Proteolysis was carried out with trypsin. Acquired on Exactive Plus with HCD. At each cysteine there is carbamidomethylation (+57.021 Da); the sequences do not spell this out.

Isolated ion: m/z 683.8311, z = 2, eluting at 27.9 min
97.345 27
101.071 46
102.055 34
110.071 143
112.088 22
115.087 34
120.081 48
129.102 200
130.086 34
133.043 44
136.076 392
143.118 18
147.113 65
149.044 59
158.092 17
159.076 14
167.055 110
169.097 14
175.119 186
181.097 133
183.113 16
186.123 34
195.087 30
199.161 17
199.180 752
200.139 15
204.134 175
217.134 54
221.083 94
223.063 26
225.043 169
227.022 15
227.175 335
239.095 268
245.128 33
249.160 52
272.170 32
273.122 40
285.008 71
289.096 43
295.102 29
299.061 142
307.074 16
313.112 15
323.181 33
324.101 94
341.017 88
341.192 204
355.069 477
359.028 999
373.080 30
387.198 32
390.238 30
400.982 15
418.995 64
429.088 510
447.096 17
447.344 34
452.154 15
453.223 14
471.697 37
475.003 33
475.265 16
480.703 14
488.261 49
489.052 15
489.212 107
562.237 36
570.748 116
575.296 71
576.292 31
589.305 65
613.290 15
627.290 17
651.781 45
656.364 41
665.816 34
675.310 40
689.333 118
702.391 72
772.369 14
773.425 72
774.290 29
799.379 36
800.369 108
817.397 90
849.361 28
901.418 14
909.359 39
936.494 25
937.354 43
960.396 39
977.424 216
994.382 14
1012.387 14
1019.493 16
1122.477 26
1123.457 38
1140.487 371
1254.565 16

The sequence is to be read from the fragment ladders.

A neutral mass of 1365.648 Da follows from the precursor at m/z 683.8311 with charge 2+.

The y ladder begins at 19.018 (water plus a proton) and is read from the C-terminus:
y1 147.113: +128.095 = K
y2 204.134: +57.021 = G
y3 341.192: +137.058 = H
y4 488.261: +147.069 = F
y5 575.296: +87.035 = S
y6 689.333: +114.037 = N
y7 817.397: +128.064 = Q
y8 977.424: +160.027 = C(+57.02)
y9 1140.487: +163.063 = Y
Subtract the last y ion from the whole peptide (MH+): 226.17 = possibly L/I + L/I

For the b series, read from the N-terminus and start from a proton (1.007):
b2 227.175: +226.168 = possibly L/I + L/I
b3 390.238: +163.063 = Y

From these steps alone: [226.168]YCQNSFHGK.

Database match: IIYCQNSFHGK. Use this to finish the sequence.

II weighs 226.168, for the gap of 226.168.
Its calculated mass is 1365.650 Da, and the precursor gives 1365.648.

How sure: 0.99
Fragment annotation: [(101.071, "immonium Q"), (110.071, "immonium H"), (120.081, "immonium F"), (129.102, "y1-H2O"), (130.086, "y1-NH3"), (133.043, "immonium C(cam)"), (136.076, "immonium Y"), (147.113, "y1"), (186.123, "y2-H2O"), (195.087, "internal HG"), (199.180, "a2"), (204.134, "y2"), (227.175, "b2"), (289.096, "internal CQ"), (323.181, "y3-H2O"), (324.101, "internal YC"), (341.192, "y3"), (390.238, "b3"), (480.703, "y8-NH3^2+"), (488.261, "y4"), (489.212, "y8^2+"), (562.237, "y9-NH3^2+"), (570.748, "y9^2+"), (575.296, "y5"), (627.290, "y10^2+"), (689.333, "y6"), (799.379, "y7-H2O"), (800.369, "y7-NH3"), (817.397, "y7"), (960.396, "y8-NH3"), (977.424, "y8"), (1122.477, "y9-H2O"), (1123.457, "y9-NH3"), (1140.487, "y9")]